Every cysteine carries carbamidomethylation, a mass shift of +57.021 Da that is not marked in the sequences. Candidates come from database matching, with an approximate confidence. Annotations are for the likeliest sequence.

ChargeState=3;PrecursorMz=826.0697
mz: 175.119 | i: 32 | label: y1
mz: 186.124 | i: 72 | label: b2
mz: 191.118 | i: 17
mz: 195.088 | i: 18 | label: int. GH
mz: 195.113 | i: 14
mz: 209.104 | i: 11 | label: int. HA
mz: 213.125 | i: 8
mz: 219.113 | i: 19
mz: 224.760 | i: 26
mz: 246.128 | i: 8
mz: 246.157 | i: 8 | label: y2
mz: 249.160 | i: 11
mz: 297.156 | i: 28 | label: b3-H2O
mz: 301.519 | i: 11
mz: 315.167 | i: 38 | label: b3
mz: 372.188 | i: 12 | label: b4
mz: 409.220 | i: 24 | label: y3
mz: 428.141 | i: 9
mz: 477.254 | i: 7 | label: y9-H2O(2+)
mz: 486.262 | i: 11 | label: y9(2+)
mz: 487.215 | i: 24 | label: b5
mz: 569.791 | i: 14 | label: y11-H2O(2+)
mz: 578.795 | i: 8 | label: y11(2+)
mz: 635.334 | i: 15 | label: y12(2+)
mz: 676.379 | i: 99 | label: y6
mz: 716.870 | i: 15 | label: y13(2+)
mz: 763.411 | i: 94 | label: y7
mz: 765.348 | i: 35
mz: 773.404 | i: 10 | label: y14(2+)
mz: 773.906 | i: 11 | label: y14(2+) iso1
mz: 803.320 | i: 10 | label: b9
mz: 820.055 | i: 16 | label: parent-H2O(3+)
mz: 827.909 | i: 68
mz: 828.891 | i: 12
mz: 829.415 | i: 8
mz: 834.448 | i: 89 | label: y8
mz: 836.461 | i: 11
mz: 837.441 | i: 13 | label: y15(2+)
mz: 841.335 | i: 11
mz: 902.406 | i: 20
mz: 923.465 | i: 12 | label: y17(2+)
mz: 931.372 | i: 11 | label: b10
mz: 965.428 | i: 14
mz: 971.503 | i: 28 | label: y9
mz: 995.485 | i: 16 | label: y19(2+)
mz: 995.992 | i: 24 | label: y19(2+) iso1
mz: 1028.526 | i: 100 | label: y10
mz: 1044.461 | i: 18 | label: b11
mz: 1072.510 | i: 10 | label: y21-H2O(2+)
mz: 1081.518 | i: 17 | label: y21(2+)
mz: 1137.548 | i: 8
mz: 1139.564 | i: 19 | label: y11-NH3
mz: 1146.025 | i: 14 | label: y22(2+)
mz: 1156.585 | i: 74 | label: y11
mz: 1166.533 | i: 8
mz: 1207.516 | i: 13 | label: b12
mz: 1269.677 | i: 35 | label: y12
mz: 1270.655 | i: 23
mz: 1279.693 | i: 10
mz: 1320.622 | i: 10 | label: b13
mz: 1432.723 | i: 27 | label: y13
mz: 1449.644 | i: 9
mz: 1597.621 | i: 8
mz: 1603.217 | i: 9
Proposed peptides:
1) GKEGDGSGDQLYIQGHASPGIYAR 99%
PTMs: none
Chemical formula: C106H162N32O37
Monoisotopic mass: 2475.1779 Da
Precursor mass error: +3.8 ppm
Explained intensity: 75%
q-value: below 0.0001
Protein match: Pyruvate dehydrogenase E1 component (aceE, A0ABY6I4F2)
Protein positions: 134-157
Order not fixed by the main ion series: G1-K2, G6-S7, G8-D9, P19-I21

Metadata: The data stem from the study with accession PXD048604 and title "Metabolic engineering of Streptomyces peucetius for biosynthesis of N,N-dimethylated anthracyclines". The sample is from Streptomyces peucetius subsp. caesius. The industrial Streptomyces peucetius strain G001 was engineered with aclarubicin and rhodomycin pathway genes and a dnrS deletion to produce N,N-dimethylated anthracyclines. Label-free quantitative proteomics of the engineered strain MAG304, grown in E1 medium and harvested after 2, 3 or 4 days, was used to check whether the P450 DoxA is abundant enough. The enzyme used for digestion was trypsin. Peptides were fragmented with HCD and the spectra were recorded on Q Exactive HF.